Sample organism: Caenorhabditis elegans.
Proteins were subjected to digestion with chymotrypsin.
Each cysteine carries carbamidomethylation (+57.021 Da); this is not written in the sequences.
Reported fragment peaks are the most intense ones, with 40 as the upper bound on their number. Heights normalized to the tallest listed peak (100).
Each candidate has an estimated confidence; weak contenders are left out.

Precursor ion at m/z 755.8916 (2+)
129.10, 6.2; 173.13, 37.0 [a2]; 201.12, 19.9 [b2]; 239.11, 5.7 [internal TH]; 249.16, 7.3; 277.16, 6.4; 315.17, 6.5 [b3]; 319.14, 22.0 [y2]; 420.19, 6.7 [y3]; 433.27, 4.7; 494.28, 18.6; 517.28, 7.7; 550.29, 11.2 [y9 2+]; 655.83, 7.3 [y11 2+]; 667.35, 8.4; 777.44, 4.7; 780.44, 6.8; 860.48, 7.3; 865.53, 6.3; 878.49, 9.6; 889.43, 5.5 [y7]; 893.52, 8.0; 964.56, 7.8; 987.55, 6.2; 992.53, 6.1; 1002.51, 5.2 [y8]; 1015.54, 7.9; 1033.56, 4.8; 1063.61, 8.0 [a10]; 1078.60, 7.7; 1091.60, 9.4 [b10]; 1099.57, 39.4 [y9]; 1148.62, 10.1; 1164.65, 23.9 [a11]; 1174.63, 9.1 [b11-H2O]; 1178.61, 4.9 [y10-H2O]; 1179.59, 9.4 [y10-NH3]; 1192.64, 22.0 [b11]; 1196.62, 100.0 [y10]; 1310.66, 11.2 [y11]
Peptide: SLNPPIRQGQTHY, 0.99
Molecular formula: C66H103N21O20 | Theoretical neutral mass: 1509.7688 Da | Precursor error: -0.1 ppm | Matched intensity: 70% | Bond coverage: 7 of 12 | Source protein: FACT complex subunit ssrp1-B (hmg-3, O01683) | Location: 259-271 | Organism: Caenorhabditis elegans | Residues the ladder does not order: S1-L2, R7-Q10, H12-Y13